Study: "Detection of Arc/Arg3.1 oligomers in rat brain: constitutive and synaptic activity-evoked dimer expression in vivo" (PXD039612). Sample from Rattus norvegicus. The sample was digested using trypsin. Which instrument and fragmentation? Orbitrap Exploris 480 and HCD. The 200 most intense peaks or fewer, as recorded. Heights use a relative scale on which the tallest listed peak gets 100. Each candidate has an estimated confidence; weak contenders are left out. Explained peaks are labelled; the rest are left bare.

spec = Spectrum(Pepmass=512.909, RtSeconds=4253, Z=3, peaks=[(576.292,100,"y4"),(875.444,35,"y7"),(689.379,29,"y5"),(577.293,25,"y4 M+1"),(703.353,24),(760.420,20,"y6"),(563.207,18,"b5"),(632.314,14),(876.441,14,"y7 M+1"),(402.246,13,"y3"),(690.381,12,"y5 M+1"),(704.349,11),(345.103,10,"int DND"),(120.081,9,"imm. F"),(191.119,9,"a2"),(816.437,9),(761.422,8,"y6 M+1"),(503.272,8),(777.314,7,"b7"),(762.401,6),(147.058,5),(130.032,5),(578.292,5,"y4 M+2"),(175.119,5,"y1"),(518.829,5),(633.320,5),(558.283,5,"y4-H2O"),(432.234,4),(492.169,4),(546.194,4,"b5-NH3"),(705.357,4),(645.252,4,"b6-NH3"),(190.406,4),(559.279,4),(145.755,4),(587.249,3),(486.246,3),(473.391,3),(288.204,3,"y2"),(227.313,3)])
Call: AFDNDVDALC(pam)NLR
Estimated confidence: fairly confident, 90%
Molecular formula: C64H101N19O23S
Matched intensity: 72%
From protein: Propionyl-CoA carboxylase beta chain, mitochondrial (Pccb, P07633)
Residues: 262-274
Taxon: Rattus norvegicus
Observed mass: 1535.705 Da